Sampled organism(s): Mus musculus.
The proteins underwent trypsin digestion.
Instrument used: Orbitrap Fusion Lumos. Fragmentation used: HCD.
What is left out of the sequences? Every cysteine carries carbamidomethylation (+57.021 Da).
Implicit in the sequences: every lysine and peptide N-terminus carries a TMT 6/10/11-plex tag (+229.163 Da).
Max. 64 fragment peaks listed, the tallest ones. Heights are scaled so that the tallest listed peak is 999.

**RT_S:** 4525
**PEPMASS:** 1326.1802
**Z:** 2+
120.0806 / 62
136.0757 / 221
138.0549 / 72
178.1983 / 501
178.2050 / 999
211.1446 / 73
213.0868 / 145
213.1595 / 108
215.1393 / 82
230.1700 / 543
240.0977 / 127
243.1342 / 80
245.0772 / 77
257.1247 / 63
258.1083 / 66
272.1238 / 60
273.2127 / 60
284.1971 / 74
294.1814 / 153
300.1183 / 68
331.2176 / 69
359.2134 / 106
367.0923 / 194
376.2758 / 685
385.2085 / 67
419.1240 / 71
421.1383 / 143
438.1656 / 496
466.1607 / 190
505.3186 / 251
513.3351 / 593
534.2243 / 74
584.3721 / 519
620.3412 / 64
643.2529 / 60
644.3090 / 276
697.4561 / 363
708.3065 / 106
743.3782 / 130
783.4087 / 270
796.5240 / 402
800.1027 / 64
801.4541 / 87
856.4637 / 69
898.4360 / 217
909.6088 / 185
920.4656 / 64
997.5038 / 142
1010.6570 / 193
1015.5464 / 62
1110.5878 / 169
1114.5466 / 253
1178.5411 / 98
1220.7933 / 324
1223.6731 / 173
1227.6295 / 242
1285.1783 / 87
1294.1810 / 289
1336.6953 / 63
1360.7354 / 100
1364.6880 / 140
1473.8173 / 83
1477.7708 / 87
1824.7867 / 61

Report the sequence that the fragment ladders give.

The precursor sits at m/z 1326.1802 with charge 2+, so the neutral mass is 2650.346 Da.

We read the y series from the C-terminus, starting from water plus a proton (19.018):
y1 376.2758: +357.2580 = K(+229.16)
y2 505.3186: +129.0428 = E
y3 620.3412: +115.0226 = D
y4 783.4087: +163.0675 = Y
y5 898.4360: +115.0273 = D
y6 997.5038: +99.0678 = V
y7 1110.5878: +113.0840 = L/I
y8 1223.6731: +113.0853 = L/I
y9 1360.7354: +137.0623 = H
y10 1473.8173: +113.0819 = L/I
The whole peptide (MH+) lies 1177.54 above the last y ion, matching an open gap

Beginning at a proton (1.007), read the b ions from the N-terminus:
b1 359.2134: +358.2061 = E with the terminal +229.16
b(n) 708.3065: +349.0931 = an open gap
b(n) 920.4656: +212.1591 = a gap (could be L/I + V, in either order)
b(n) 1178.5411: +258.0755 = perhaps E + E

These steps get as far as E(349.0931 Da)(212.1591 Da)(258.0755 Da)LHLLVDYDEK, leaving the gaps open. Any L could be I.

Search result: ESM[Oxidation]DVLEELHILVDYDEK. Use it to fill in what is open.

The gap of 349.0931 is SM[Oxidation]D, calculated 349.094.
The gap of 212.1591 is VL, calculated 212.152.
The gap of 258.0755 is EE, calculated 258.085.
Total: 2650.345 Da calculated, 2650.346 Da from the precursor.

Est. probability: 99%
Ion assignments: 136.08 imm(Y) | 230.17 cleaved tag | 331.22 a(1) | 359.21 b(1) | 376.28 y(1) | 505.32 y(2) | 620.34 y(3) | 644.31 b(4)-CH4SO | 708.31 b(4) | 743.38 b(5)-CH4SO | 783.41 y(4) | 856.46 b(6)-CH4SO | 898.44 y(5) | 920.47 b(6) | 997.50 y(6) | 1110.59 y(7) | 1114.55 b(8)-CH4SO | 1178.54 b(8) | 1223.67 y(8) | 1227.63 b(9)-CH4SO | 1294.18 precursor-CH4SO++ | 1360.74 y(9) | 1364.69 b(10)-CH4SO | 1473.82 y(10) | 1477.77 b(11)-CH4SO